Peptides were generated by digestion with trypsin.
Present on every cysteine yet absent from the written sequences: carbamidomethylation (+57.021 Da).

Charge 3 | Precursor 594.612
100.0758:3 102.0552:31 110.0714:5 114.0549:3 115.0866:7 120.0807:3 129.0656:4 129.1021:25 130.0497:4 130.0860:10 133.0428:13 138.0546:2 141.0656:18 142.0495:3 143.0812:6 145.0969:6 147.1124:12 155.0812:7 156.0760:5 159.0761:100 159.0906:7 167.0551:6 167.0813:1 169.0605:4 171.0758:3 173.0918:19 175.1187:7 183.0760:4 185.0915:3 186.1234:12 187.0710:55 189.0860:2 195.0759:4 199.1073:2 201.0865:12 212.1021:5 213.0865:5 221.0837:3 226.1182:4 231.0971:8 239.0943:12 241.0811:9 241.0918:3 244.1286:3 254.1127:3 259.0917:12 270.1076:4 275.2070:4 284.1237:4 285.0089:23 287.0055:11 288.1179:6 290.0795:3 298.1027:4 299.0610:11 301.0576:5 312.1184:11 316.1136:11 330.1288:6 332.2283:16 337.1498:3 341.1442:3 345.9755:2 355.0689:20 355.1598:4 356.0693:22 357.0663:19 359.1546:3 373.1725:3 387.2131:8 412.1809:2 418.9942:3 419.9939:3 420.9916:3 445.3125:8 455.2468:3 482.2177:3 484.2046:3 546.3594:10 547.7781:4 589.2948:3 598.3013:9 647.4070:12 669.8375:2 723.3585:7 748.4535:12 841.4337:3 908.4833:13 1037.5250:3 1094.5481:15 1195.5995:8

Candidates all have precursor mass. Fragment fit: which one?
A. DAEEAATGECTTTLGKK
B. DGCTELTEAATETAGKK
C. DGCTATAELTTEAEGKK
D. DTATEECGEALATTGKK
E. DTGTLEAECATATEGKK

A: DAEEAATGECTTTLGKK. In terms of matched b and y ions, the counts are 15 for A, 3 for B, 3 for C, 4 for D and 3 for E.

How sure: firm
Fragment assignments:
mz,ion
159.0761,a2
187.0710,b2
102.0552,immonium E
129.1021,y1-H2O
332.2283,y3
1094.5481,y10
908.4833,y8
133.0428,immonium C(cam)
748.4535,y7
147.1124,y1
647.4070,y6
312.1184,int. AEE-H2O
316.1136,b3
130.0860,y1-NH3
546.3594,y5
598.3013,y11++
445.3125,y4
1195.5995,y11
288.1179,a3
330.1288,int. AEE
547.7781,y10++
226.1182,int. AAT-H2O
275.2070,y2
169.0605,b2-H2O
298.1027,b3-H2O
373.1725,int. EAAT
1037.5250,y9
359.1546,int. ATGE
244.1286,int. AAT
589.2948,y11-H2O++